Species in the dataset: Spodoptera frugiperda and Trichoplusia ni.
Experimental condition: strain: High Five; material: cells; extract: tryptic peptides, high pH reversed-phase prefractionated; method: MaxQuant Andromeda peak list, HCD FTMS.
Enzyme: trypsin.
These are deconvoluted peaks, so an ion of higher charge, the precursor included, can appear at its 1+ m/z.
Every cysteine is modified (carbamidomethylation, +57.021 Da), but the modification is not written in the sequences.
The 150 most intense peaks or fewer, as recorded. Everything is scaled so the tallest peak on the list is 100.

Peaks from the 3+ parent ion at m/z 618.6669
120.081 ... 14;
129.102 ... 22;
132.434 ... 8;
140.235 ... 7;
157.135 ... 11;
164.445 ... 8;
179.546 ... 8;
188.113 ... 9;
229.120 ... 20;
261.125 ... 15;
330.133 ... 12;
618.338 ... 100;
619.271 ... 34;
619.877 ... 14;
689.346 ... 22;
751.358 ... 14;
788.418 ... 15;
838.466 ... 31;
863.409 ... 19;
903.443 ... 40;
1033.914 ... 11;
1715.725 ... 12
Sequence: IDADKPVVIDVDDVNVK - 0.90
Modifications: none
Monoisotopic mass: 1852.9782 Da
Error: +0.4 ppm
Intensity explained: 33%
Cleavages seen: 5 of 16
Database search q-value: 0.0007
Observed mass: 1852.979 Da
Peak assignments: 129.102 y1-18 | 229.120 b2 | 689.346 y6 | 788.418 y7 | 838.466 b8 | 903.443 y8